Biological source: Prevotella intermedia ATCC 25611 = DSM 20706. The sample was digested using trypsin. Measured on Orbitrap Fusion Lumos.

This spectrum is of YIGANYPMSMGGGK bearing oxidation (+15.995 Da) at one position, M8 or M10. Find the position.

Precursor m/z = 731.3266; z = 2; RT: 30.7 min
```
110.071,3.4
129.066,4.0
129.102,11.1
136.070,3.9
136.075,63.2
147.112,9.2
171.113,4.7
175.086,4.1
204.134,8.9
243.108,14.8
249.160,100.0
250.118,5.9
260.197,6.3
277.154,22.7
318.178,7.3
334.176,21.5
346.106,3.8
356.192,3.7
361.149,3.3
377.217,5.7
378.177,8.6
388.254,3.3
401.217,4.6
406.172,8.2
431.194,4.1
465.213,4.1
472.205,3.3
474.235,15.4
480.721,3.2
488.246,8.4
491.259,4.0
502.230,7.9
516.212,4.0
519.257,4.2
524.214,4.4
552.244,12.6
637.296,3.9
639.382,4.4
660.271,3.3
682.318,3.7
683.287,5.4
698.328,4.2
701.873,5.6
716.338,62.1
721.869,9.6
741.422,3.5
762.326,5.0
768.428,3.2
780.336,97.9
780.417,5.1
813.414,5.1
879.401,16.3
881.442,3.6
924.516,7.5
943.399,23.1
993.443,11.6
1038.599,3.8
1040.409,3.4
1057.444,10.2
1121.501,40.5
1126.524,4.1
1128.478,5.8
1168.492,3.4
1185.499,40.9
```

Localized to M10: YIGANYPMSM[Oxidation]GGGK. Checked against y5 at 465.213 and y6 at 552.244: M10 fits, no fit for M8.

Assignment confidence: 99%
Interpreted peaks: {"a2": 249.16, "y8": 780.34, "immonium Y": 136.08, "y8-CH4SO": 716.34, "y12": 1185.50, "y12-CH4SO": 1121.50, "y9": 943.40, "b2": 277.15, "b3": 334.18, "y9-CH4SO": 879.40, "GAN internal": 243.11, "y6": 552.24, "y10-CH4SO": 993.44, "y1-H2O": 129.10, "y10": 1057.44, "y1": 147.11, "y2": 204.13, "y6-CH4SO": 488.25, "GANY internal": 406.17, "b5-NH3": 502.23, "y4": 318.18, "y11": 1128.48, "y7": 683.29, "y8-H2O": 762.33, "IG internal": 171.11, "y5-CH4SO": 401.22, "b5": 519.26, "y5": 465.21, "GA internal": 129.07, "a5": 491.26, "IGAN internal": 356.19, "b6": 682.32, "y10-NH3": 1040.41, "y9²⁺": 472.21}